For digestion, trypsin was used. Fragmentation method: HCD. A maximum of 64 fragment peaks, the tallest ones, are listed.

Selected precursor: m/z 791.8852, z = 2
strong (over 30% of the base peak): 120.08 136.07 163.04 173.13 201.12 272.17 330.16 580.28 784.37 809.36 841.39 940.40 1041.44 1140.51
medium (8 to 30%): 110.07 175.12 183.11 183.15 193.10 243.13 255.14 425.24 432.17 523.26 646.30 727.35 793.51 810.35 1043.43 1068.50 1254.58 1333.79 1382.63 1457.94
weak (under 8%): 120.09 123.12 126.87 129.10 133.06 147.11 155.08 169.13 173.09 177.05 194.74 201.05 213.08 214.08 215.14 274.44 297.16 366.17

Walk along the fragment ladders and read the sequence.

Precursor m/z 791.8852 at 2+ works out to 1581.756 Da neutral mass.

Beginning at water plus a proton (19.018), read the y ions from the C-terminus:
y1 175.12: +156.10 = R
y2 272.17: +97.05 = P
y ion 646.30: +374.13 = a stretch of undetermined residues
y ion 809.36: +163.06 = Y
y ion 940.40: +131.04 = M
y ion 1041.44: +101.04 = T
y ion 1140.51: +99.07 = V
y ion 1382.63: +242.12 = a gap that could be E + L/I, or K + N, or N + Q
The gap from the last y ion to the whole peptide (MH+) is 200.13, which corresponds to a gap that could be L/I + S, or T + V

Reading from the N-terminal end, the b series starts at a proton (1.007):
b2 201.12: +200.11 = a gap that could be L/I + S, or T + V
b3 330.16: +129.04 = E
b ion 1068.50: +738.34 = a stretch of undetermined residues

Between the cleavages of b 330.16 and y 1140.51, by the precursor mass: 113.10 = L/I
Between the cleavages of b 1068.50 and y 646.30, by the precursor mass: 131.03 = M
Between the cleavages of b 1068.50 and y 272.17, by the precursor mass: 243.10 = a gap that could be D + Q, or E + N, or G + W

Result: [200.11 Da]ELVTMYM[243.10 Da]PR, incomplete where a mass is shown. L stands for leucine or isoleucine, which have the same mass.

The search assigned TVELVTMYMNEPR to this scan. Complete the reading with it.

TV weighs 200.116, for the gap of 200.11.
NE weighs 243.086, for the gap of 243.10.
Peptide mass: 1581.753 Da (calculated).

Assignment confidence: secure, 99%
Assignments:
173.13	a(2)
330.16	b(3)
136.07	immonium Y
201.12	b(2)
1041.44	y(8)
272.17	y(2)
1140.51	y(9)
809.36	y(6)
940.40	y(7)
243.13	internal EL
175.12	y(1)
1068.50	b(9)
255.14	y(2)-NH3
183.11	b(2)-H2O
1382.63	y(11)
646.30	y(5)
425.24	b(4)-H2O
215.14	internal EL-CO